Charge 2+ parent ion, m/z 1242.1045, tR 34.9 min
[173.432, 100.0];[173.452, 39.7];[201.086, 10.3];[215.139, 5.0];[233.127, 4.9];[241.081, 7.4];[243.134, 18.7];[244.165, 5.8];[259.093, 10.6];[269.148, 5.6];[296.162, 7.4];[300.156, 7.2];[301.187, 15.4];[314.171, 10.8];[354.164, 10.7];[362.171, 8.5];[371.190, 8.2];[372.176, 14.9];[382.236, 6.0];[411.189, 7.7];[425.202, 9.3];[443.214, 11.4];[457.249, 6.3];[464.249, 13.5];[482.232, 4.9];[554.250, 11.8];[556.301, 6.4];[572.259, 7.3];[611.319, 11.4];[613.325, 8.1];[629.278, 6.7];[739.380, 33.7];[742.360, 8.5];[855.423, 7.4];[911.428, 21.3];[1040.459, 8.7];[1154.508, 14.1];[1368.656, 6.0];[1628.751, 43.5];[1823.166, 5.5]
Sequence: EALEELGLPYTINEGDGAFYGPK
P(correct): 99%
Mods: none
Molecular formula: C113H167N25O38
Theoretical neutral mass: 2482.1904 Da
Explained intensity: 61%
Backbone bonds with an ion: 15 of 22
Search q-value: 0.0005
Source protein: Threonine--tRNA ligase (thrS, Q189B8)
Residues: 441-463
Organism: Clostridioides difficile
Measured neutral mass: 2482.194 Da
Order taken from the database: E1-A2, L6-G7, P9-Y10, T11-I12, G15-D16, G17-A18, P22-K23
Assigned peaks: 1628.751 y15, 739.380 y7, 911.428 y9, 243.134 internal LE, 301.187 y3, 372.176 internal LEE, 1154.508 y11, 464.249 y4, 554.250 b5-H2O, 611.319 y5, 443.214 b4, 314.171 b3, 354.164 internal LEE-H2O, 259.093 internal EE, 201.086 b2, 425.202 b4-H2O, 1040.459 y10, 742.360 b7, 362.171 internal PYT, 296.162 b3-H2O, 241.081 internal EE-H2O, 572.259 b5, 300.156 internal ELG, 1368.656 y13, 244.165 y2, 215.139 internal TI

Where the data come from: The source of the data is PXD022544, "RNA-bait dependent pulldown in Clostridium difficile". Material from Clostridioides difficile 630 was analysed. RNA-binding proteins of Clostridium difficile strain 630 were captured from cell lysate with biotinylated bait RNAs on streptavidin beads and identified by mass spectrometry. The sample: strain: 630; material: cell lysate; extract: RNA-bait pull-down eluate (streptavidin beads). Proteolytic enzyme: trypsin. Mass spectrometer: Orbitrap Fusion. Fragmentation method: HCD.